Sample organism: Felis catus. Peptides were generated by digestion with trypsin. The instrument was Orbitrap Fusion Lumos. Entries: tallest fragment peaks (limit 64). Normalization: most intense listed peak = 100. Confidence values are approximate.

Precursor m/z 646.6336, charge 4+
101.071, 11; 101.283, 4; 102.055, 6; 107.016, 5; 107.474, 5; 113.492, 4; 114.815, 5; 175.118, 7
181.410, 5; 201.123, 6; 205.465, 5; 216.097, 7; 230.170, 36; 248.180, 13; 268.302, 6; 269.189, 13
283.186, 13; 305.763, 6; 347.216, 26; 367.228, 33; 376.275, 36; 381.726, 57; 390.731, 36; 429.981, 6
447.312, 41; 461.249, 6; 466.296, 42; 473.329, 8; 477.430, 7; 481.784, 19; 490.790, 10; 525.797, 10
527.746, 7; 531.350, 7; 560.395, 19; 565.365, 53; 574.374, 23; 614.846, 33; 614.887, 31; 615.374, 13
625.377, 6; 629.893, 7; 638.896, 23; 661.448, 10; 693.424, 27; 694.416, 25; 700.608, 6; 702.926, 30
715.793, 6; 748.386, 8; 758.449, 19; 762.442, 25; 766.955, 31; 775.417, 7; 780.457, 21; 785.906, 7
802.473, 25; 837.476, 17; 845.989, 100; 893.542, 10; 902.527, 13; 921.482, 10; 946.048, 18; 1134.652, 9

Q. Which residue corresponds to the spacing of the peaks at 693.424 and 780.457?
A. The peaks are 87.033 apart, matching serine (S) with residue mass 87.032.

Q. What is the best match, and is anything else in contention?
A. (+229.16)-HVVQSISAQQEK(+229.16)ETIAK(+229.16) (99%)

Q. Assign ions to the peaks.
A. 101.071 (Q immonium); 102.055 (E immonium); 201.123 (int SI); 216.097 (int QS); 230.170 (tag ion); 283.186 (b(3) 2+); 347.216 (b(4) 2+); 367.228 (b(1)); 376.275 (y(1)); 381.726 (b(5)-H2O 2+); 390.731 (b(5) 2+); 447.312 (y(2)); 466.296 (b(2)); 481.784 (b(7)-H2O 2+); 490.790 (b(7) 2+); 560.395 (y(3)); 565.365 (b(3)); 574.374 (y(6) 2+); 629.893 (y(7)-H2O 2+); 638.896 (y(7) 2+); 661.448 (y(4)); 693.424 (b(4)); 694.416 (y(8)-NH3 2+); 702.926 (y(8) 2+); 758.449 (y(9)-NH3 2+); 762.442 (b(5)-H2O); 766.955 (y(9) 2+); 780.457 (b(5)); 802.473 (y(10) 2+); 837.476 (y(11)-NH3 2+); 845.989 (y(11) 2+); 893.542 (b(6)); 902.527 (y(12) 2+); 946.048 (y(13) 2+)

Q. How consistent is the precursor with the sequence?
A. The theoretical value, m/z 646.6323, yields a relative error of +2.0 ppm.

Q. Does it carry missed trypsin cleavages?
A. Yes: after K12 (1 in all).

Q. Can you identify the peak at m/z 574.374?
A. mz=574.374; ion=y(6) 2+; description=the last 6 residues (KETIAK), charge 2+